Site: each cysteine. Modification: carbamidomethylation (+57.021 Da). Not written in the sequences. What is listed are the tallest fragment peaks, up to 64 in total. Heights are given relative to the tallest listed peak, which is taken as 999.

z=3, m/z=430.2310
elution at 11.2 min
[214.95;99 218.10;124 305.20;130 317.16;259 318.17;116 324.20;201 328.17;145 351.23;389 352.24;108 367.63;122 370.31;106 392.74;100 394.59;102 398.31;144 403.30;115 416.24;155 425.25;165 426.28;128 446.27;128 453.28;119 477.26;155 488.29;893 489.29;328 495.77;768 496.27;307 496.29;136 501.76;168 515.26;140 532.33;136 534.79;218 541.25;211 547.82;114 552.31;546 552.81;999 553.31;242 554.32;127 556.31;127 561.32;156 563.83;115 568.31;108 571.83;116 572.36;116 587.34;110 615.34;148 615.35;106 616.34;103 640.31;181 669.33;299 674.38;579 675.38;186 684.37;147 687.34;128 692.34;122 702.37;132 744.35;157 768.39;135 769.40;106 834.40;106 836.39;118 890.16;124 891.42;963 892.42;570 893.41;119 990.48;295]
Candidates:
#1 GKIVGCSVHKGF	99%
Mods: only the fixed ones | Chemical formula: C57H93N17O15S | Calculated mass: 1287.6758 Da | Mass error: -3.6 ppm | Share of listed intensity explained: 47% | Bond coverage: 8 of 11 | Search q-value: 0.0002 | Protein match: Heterogeneous nuclear ribonucleoproteins C1/C2 (HNRNPC, P07910) | Protein positions: 41-52 | Neutral mass: 1287.671 Da | Stretches of unproven order: G1-K2, K10-F12
Assigned peaks:
[214.95;99 [unassigned] 218.10;124 [unassigned] 305.20;130 [unassigned] 317.16;259 [unassigned] 318.17;116 [unassigned] 324.20;201 [unassigned] 328.17;145 [unassigned] 351.23;389 [y3] 352.24;108 [y3 iso1] 367.63;122 [unassigned] 370.31;106 [a4] 392.74;100 [unassigned] 394.59;102 [unassigned] 398.31;144 [b4] 403.30;115 [unassigned] 416.24;155 [unassigned] 425.25;165 [unassigned] 426.28;128 [unassigned] 446.27;128 [y8 2+] 453.28;119 [unassigned] 477.26;155 [unassigned] 488.29;893 [y4] 489.29;328 [y4 iso1] 495.77;768 [y9 2+] 496.27;307 [unassigned] 496.29;136 [unassigned] 501.76;168 [unassigned] 515.26;140 [unassigned] 532.33;136 [unassigned] 534.79;218 [unassigned] 541.25;211 [unassigned] 547.82;114 [unassigned] 552.31;546 [y10 2+] 552.81;999 [unassigned] 553.31;242 [unassigned] 554.32;127 [unassigned] 556.31;127 [unassigned] 561.32;156 [unassigned] 563.83;115 [unassigned] 568.31;108 [unassigned] 571.83;116 [unassigned] 572.36;116 [unassigned] 587.34;110 [y5] 615.34;148 [b6] 615.35;106 [unassigned] 616.34;103 [unassigned] 640.31;181 [unassigned] 669.33;299 [unassigned] 674.38;579 [y6] 675.38;186 [y6 iso1] 684.37;147 [b7-H2O] 687.34;128 [unassigned] 692.34;122 [unassigned] 702.37;132 [b7] 744.35;157 [unassigned] 768.39;135 [unassigned] 769.40;106 [unassigned] 834.40;106 [y7] 836.39;118 [unassigned] 890.16;124 [unassigned] 891.42;963 [y8] 892.42;570 [y8 iso1] 893.41;119 [unassigned] 990.48;295 [y9]]

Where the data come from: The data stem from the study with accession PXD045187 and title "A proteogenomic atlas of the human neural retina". organism=Homo sapiens. Sample details: material: neural retina; clinical group: healthy (no visual impairment). Protein cleavage by chymotrypsin. Spectra from timsTOF Pro 2. Fragment masses are of low resolution, good to about 0.5 m/z.